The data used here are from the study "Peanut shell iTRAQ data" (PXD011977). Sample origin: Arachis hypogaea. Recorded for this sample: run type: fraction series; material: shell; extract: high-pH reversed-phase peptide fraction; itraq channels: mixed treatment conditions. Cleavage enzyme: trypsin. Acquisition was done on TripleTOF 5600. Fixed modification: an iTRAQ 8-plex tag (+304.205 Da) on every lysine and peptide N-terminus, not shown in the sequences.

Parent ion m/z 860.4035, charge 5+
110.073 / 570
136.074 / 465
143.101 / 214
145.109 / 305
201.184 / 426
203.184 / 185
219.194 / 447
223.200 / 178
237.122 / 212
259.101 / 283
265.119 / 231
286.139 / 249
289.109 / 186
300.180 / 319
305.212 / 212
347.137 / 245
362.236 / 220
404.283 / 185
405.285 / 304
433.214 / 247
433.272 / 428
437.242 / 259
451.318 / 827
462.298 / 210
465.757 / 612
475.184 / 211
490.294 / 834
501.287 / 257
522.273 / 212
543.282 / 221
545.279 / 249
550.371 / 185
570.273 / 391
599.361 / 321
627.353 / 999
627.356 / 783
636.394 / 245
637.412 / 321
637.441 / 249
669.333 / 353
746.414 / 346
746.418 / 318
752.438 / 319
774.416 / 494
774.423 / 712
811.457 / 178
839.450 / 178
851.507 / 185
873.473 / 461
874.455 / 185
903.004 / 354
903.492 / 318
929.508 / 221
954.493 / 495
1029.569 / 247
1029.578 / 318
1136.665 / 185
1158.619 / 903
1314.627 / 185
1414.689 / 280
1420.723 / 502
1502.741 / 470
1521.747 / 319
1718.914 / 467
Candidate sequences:
  GAGHFVGVEFDTYSNSEYNDPPTHHVGIDVN[Deamidated]SVK | almost certain, 98%
Chemical formula: C177[13C]14H281N49[15N]2O62 | Calculated monoisotopic mass: 4297.0814 Da | Mass error: -23.3 ppm | Backbone bonds with an ion: 17 of 33 | Order not fixed by the main ion series: F10-D11, Y13-D20, P21-V26, G27-D29, S32-V33
Fragment ions:
ion	m/z
y1	451.32
y3	637.41
y4	752.44
y5	851.51
y8	1136.67
y14++	903.00
b1	362.24
b2	433.27
b3	490.29
b4	627.35
b5	774.42
b6	873.47
b6++	437.24
b7++	465.76
b8	1029.58
b9	1158.62
b11	1420.72
b12	1521.75
y11-H2O++	746.41
a3	462.30
a4	599.36
internal-TY-CO	237.12
internal-TY	265.12
internal-GVE	286.14
immonium H	110.07
immonium Y	136.07
whole tag	305.21